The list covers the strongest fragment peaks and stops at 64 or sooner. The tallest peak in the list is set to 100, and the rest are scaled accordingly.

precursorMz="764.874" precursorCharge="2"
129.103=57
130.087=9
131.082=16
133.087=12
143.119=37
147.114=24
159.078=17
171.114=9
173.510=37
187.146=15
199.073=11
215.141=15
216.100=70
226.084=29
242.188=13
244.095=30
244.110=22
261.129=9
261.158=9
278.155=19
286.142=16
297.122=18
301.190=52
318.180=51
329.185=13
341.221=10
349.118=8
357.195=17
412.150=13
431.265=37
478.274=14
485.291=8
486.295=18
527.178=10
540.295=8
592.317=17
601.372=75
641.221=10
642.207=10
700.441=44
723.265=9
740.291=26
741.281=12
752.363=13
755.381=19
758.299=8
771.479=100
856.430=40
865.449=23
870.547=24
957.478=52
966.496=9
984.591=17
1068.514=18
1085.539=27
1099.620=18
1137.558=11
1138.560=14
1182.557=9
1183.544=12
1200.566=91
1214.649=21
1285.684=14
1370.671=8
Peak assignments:
y1 +K 147.11
y2 +M 278.16
y4 +SI 478.27
y5 +N 592.32
y6 +Y 755.38
y7 +T 856.43
y8 +T 957.48
y9 +Q 1085.54
y10 +D 1200.57
y12 +GI 1370.67
b2 +SA 159.08
b3 +G 216.10
b4 +I 329.19
y1-H2O 129.10
y1-NH3 130.09
y2-NH3 261.13
y9-NH3 1068.51
y10-H2O 1182.56
y10-NH3 1183.54
a2 131.08
a4 301.19
int GID 286.14
ID: SAGIDQTTYNSIMK
Conf.: secure, 99%
Also possible: n/a
Modifications: none; Matched intensity: 41%; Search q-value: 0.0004; Protein: Actin (ACT1, P60010); Taxon: Saccharomyces cerevisiae; Order taken from the database: S1-A2, S11-I12

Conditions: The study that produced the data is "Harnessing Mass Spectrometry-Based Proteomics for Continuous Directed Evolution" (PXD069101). The biological material was derived from Saccharomyces cerevisiae. Yeast OrthoRep populations carrying the Arabidopsis methionine synthases AtMS1 or AtMS2 were continuously evolved under rising selenomethionine in methionine-free medium. Label-free untargeted proteomics compared evolved with unevolved (starter) populations of each enzyme to assess target enzyme abundance and host methionine metabolic adaptation. The protein sample was treated with trypsin for digestion. Fragmentation technique: HCD.